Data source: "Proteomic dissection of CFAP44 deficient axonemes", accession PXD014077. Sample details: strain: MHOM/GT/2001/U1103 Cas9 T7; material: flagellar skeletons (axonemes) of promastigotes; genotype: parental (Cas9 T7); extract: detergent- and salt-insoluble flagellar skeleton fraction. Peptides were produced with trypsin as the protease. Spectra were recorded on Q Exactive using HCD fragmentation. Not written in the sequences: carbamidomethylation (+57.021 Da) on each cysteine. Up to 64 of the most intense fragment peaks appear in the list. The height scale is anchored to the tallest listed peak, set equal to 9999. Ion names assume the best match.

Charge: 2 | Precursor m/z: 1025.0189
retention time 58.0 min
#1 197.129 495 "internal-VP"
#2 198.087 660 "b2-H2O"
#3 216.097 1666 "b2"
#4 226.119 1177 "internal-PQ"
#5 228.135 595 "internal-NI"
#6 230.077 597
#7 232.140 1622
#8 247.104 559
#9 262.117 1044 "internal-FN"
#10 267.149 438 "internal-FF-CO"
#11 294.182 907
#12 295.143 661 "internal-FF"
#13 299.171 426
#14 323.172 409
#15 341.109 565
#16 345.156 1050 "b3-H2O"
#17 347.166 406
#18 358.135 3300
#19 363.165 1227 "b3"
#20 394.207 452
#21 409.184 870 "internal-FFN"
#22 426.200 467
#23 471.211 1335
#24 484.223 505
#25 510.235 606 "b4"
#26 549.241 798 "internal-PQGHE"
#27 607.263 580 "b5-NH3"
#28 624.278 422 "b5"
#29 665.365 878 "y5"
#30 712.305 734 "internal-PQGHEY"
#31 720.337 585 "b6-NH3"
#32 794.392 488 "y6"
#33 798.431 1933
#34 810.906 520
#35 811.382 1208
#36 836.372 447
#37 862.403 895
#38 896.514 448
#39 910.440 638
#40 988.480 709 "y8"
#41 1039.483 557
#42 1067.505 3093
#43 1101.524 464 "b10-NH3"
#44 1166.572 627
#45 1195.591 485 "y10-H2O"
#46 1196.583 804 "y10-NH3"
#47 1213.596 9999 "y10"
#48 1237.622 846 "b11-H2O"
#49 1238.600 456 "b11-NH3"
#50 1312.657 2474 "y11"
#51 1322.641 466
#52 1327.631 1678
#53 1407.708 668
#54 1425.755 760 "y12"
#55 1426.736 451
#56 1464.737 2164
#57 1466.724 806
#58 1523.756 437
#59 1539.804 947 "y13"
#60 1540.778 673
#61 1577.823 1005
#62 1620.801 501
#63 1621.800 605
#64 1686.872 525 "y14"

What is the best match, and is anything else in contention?
  NTFFNIVPQGHEYVVER [high]
Probably mixed in: NDQLIGGLAVPCNVLHDGR, 2+, precursor 1024.52. Ions: b2 230.08, y2 232.14, y3 347.17, b3 358.14, y4 484.22, y9 1067.51, y10 1166.57, y13 1407.71, y14 1464.74, y15 1577.82